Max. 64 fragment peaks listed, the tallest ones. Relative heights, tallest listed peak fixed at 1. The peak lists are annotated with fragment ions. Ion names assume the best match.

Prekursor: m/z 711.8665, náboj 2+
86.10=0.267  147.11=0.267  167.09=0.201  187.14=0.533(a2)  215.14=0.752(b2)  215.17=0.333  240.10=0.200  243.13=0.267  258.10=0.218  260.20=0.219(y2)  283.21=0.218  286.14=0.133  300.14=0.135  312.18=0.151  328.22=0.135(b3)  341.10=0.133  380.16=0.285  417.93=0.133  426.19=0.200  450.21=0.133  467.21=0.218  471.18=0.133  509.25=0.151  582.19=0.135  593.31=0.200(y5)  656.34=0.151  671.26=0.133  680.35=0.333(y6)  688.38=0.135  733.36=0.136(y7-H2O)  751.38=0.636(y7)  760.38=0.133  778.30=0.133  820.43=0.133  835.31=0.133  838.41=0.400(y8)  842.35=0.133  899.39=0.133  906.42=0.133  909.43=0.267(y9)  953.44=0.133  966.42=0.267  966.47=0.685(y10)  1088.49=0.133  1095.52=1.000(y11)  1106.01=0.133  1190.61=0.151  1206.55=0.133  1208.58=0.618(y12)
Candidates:
#1 TLLEGASASMDSLK [very high]
Modified residues: none | Theoretical neutral mass: 1421.7072 Da | Matched intensity: 49% | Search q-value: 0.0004 | Neutral mass: 1421.718 Da

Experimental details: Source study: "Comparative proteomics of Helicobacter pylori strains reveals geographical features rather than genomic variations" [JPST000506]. Experimental condition: organism: Helicobacter pylori. The peptides come from proteins digested with trypsin.